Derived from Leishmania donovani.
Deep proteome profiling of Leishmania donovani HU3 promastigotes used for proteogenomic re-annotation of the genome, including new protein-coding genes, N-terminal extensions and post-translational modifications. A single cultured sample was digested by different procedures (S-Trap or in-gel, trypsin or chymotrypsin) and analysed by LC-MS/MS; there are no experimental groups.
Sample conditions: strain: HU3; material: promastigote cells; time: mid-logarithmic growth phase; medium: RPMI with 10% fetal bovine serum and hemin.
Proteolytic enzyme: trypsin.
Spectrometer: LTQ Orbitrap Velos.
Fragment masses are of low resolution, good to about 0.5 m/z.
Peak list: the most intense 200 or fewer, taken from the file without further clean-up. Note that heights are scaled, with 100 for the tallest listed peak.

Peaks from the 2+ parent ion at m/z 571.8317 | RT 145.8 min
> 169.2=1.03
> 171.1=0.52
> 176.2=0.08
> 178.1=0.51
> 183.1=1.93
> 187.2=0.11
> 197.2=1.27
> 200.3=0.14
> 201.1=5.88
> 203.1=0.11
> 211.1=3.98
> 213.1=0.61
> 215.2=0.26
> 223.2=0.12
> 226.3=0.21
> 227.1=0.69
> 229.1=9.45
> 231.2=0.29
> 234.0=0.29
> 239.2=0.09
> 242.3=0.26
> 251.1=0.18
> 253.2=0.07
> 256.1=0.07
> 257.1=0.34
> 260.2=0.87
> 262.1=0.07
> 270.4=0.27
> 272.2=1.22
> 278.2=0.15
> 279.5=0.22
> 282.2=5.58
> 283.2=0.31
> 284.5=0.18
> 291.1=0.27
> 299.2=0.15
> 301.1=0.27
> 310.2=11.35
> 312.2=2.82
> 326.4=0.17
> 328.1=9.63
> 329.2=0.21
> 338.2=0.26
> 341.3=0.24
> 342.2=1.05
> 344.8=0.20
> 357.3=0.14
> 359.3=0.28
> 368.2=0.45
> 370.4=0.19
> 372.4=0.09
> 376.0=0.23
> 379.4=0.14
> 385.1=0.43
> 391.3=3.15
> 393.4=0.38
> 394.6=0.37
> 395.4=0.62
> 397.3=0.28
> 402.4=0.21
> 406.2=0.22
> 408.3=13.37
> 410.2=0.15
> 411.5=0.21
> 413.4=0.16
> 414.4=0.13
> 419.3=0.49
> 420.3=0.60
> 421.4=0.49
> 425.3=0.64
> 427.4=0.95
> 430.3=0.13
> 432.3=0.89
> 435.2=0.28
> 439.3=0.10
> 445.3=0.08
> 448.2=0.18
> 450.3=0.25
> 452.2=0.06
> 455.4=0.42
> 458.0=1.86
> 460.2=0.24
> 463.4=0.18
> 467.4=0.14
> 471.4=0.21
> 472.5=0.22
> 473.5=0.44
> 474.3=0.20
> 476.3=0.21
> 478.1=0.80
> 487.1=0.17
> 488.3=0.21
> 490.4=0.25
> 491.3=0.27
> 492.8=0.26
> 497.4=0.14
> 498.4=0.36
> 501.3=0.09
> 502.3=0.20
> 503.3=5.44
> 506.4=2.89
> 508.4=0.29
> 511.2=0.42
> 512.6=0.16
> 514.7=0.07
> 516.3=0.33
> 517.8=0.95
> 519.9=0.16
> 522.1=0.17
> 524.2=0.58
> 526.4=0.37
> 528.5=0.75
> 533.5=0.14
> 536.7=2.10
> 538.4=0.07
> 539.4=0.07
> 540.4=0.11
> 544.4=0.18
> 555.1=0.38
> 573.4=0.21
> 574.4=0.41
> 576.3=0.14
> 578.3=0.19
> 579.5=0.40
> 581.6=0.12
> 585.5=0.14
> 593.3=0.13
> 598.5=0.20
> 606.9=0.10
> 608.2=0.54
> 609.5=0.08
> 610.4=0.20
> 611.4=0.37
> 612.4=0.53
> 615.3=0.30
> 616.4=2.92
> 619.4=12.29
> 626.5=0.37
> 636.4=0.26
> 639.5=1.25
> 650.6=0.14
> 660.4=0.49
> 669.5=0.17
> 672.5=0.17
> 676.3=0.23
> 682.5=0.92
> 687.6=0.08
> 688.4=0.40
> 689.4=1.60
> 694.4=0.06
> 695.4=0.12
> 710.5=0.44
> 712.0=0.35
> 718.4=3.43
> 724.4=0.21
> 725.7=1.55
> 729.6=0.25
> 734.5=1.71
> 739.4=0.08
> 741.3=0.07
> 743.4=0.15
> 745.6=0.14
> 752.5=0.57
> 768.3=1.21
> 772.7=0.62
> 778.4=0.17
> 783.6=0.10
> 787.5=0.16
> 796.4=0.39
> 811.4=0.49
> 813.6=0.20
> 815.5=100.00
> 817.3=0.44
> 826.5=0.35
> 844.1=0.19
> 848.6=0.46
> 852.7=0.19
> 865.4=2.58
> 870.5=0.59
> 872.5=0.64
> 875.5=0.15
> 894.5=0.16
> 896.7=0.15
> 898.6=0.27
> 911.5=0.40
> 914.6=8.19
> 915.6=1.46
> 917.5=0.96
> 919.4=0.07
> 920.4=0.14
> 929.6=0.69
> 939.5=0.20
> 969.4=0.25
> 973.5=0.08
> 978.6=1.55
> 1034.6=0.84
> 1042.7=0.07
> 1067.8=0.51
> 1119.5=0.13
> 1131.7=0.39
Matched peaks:
201.1: a2
211.1: b2-H2O
229.1: b2
310.2: b3-H2O
328.1: b3
391.3: y3
408.3: y7++ or b4-NH3
506.4: b5-H2O
619.4: y5
718.4: y6
815.5: y7
865.4: b8-H2O
914.6: y8
915.6: y8 isotope
Best candidate: EVVPVDLMLK [99%]
PTMs: none | Molecular formula: C52H91N11O15S | Calculated monoisotopic mass: 1141.6417 Da | Precursor error: +6.3 ppm | Share of listed intensity explained: 69% | Cleavages seen: 5 of 9 | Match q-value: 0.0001 | Measured neutral mass: 1141.649 Da | Order not shown by the fragments: E1-V2, D6-L7, M8-K10